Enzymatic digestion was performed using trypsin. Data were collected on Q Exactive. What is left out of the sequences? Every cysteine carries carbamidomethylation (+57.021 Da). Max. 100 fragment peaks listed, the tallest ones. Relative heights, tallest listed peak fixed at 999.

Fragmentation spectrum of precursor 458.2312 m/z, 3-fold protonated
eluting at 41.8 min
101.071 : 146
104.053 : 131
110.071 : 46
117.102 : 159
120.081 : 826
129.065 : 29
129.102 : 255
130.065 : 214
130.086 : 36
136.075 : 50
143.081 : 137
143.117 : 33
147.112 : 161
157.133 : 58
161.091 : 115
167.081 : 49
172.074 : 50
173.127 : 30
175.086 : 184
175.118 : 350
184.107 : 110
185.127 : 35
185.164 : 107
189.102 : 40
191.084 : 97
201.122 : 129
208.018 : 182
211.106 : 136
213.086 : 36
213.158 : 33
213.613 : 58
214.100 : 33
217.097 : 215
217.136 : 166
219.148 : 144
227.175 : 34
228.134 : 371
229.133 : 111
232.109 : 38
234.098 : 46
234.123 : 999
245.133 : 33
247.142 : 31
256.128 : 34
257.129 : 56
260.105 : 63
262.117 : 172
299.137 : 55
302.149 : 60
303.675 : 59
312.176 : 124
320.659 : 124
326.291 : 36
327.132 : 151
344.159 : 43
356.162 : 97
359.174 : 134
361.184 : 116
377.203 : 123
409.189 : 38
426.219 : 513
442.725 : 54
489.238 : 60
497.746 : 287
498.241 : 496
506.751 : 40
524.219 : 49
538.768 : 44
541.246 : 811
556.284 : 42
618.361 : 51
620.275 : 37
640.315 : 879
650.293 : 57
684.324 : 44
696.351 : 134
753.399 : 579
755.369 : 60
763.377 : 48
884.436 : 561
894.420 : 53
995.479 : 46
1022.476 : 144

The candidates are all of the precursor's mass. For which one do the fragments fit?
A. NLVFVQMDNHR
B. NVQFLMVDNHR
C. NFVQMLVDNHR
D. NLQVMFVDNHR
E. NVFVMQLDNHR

Choice C, NFVQMLVDNHR.

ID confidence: 99%
Annotation:
| m/z | ion |
|---|---|
| 175.118 | y(1) |
| 312.176 | y(2) |
| 426.219 | y(3) |
| 213.613 | y(3)^2+ |
| 541.246 | y(4) |
| 640.315 | y(5) |
| 320.659 | y(5)^2+ |
| 753.399 | y(6) |
| 377.203 | y(6)^2+ |
| 884.436 | y(7) |
| 442.725 | y(7)^2+ |
| 506.751 | y(8)^2+ |
| 556.284 | y(9)^2+ |
| 262.117 | b(2) |
| 361.184 | b(3) |
| 489.238 | b(4) |
| 620.275 | b(5) |
| 409.189 | y(3)-17 |
| 524.219 | y(4)-17 |
| 995.479 | y(8)-17 |
| 497.746 | y(8)-18^2+ |
| 498.241 | y(8)-17^2+ |
| 344.159 | b(3)-17 |
| 234.123 | a(2) |
| 185.164 | int(LV-28) |
| 213.158 | int(LV) |
| 217.136 | int(ML-28) |
| 219.148 | int(FV-28) |
| 228.134 | int(VQ) |
| 232.109 | int(QM-28) |
| 245.133 | int(ML) |
| 247.142 | int(FV) |
| 260.105 | int(QM) |
| 359.174 | int(VQM) |
| 101.071 | imm. Q |
| 104.053 | imm. M |
| 110.071 | imm. H |
| 120.081 | imm. F |